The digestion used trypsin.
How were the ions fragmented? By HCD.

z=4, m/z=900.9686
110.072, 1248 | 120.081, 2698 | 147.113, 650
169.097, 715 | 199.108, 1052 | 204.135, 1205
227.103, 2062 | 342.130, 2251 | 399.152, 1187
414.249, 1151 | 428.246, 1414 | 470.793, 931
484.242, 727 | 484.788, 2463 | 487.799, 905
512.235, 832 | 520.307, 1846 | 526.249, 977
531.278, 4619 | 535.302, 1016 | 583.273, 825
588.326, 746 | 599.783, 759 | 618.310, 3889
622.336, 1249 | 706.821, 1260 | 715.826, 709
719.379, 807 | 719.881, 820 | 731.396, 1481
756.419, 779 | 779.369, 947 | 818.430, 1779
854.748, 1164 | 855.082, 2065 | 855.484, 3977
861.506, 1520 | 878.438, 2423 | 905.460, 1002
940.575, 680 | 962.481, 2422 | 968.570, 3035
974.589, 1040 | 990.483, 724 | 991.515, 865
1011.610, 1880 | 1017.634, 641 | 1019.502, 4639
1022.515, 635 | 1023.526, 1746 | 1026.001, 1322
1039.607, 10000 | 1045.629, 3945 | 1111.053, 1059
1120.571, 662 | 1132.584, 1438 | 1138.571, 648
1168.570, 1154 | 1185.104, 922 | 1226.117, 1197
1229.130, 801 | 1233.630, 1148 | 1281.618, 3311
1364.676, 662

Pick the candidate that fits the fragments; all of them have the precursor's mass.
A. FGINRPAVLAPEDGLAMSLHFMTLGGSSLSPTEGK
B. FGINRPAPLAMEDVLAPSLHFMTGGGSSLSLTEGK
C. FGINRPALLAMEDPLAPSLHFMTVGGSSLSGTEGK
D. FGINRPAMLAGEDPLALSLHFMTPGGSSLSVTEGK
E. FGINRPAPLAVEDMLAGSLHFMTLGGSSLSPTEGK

Final answer: A, FGINRPAVLAPEDGLAMSLHFMTLGGSSLSPTEGK. Matched b and y ion counts: 27 for A, 4 for B, 4 for C, 6 for D and 17 for E.

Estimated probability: 99%
Fragment annotation:
- 1039.61: b10
- 1019.50: y11
- 531.28: y5
- 855.48: b8
- 618.31: y6
- 1281.62: y25^2
- 968.57: b9
- 120.08: imm(F)
- 484.79: b9^2
- 962.48: y10
- 342.13: int(PED)
- 855.08: y25^3+i
- 227.10: int(PE)
- 1011.61: a10
- 520.31: b10^2
- 818.43: y8
- 731.40: y7
- 1132.58: y12
- 428.25: b8^2
- 1026.00: y20^2
- 110.07: imm(H)
- 204.14: y2
- 1226.12: b23-18^2
- 399.15: int(PEDG)
- 854.75: y25^3
- 1168.57: y23^2
- 1233.63: y13
- 1111.05: y22^2
- 199.11: int(PT)
- 905.46: y9
- 512.24: int(PEDGL)
- 583.27: int(PEDGLA)
- 719.88: b14^2+i
- 719.38: b14^2
- 756.42: b7
- 588.33: b5
- 990.48: y19^2
- 169.10: int(PA)
- 940.58: a9
- 1364.68: y14
- 147.11: y1